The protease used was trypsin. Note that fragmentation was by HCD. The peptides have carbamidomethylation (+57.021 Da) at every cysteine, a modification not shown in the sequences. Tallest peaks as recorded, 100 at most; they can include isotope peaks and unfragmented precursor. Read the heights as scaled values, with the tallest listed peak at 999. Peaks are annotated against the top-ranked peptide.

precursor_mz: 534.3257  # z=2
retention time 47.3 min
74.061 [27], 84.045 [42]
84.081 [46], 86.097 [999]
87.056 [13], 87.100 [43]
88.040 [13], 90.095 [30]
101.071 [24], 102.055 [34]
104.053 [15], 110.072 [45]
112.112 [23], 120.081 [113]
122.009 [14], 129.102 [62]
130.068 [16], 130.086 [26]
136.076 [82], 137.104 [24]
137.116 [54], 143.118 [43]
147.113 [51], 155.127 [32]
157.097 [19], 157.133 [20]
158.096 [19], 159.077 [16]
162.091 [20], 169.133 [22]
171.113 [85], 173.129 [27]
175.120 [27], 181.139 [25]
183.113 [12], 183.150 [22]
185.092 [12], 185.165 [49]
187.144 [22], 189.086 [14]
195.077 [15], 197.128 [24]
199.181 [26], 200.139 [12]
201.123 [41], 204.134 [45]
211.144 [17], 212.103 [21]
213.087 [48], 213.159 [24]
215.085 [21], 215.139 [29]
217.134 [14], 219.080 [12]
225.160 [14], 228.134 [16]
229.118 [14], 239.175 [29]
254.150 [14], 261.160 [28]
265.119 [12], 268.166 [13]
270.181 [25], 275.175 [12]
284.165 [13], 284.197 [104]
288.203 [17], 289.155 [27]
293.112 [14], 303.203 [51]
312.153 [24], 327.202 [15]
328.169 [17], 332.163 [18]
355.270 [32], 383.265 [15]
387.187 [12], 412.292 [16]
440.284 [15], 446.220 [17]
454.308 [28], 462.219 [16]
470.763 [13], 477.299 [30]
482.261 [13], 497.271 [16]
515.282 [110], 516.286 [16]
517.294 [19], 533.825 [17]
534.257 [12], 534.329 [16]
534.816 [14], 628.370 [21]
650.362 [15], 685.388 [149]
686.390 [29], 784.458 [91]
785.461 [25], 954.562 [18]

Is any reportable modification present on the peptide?
Yes, list deamidation on N8.

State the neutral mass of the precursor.
In daltons, 1066.637, from (m/z − 1.00728) × 2.

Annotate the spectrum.
y1 +K = 147.113 | y2 +G = 204.134 | y3 +V = 303.203 | y5 +PN(deam) = 515.282 | y6 +L = 628.370 | y7 +G = 685.388 | y8 +V = 784.458 | y10 +GI = 954.562 | b2 +IG = 171.113 | b3 +I = 284.197 | b4 +V = 383.265 | b5 +G = 440.284 | y1-H2O = 129.102 | y1-NH3 = 130.086 | a2 = 143.118 | a4 = 355.270 | a5 = 412.292 | prec++ = 534.329 | internal-VG = 157.097 | internal-LP-CO = 183.150 | internal-PN(deam)-CO = 185.092 | internal-IV-CO = 185.165 | internal-LP = 211.144 | internal-PN(deam) = 213.087 | internal-IV = 213.159 | internal-GLP = 268.166 | internal-GIV = 270.181 | internal-PN(deam)V = 312.153 | internal-GIVG = 327.202 | imm K-NH3 = 84.081 | imm L/I = 86.097 | imm L/I isotope = 87.100 | y5 isotope = 516.286 | y7 isotope = 686.390 | y8 isotope = 785.461

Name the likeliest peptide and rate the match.
IGIVGLPN(deam)VGK (0.99)

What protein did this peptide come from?
Obg-like ATPase 1 (OLA1, Q9NTK5), residues 25 to 35.